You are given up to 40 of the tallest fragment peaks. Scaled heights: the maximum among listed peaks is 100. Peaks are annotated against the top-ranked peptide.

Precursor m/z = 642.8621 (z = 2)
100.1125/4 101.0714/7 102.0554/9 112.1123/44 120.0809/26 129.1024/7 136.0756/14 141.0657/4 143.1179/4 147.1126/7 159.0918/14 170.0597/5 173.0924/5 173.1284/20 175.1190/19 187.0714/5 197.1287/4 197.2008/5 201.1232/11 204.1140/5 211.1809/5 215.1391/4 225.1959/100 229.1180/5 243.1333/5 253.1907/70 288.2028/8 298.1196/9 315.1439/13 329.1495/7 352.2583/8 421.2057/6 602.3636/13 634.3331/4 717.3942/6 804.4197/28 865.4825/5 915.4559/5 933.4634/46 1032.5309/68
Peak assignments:
ion	m/z
y1	175.1190
y2	288.2028
y5	602.3636
y6	717.3942
y7	804.4197
y8	933.4634
y9	1032.5309
b2	253.1907
b3	352.2583
y8-H2O	915.4559
a1	112.1123
a2	225.1959
internal SI-CO	173.1284
internal SI	201.1232
internal VE	229.1180
imm E	102.0554
Matches:
* [+26.0157]-LLVESDINSIR, fair
Observed mass: 1283.710 Da

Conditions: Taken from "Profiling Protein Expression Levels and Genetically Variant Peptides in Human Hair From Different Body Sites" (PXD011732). Organism: Homo sapiens. Proteins were digested with trypsin. Setup: Q Exactive, HCD.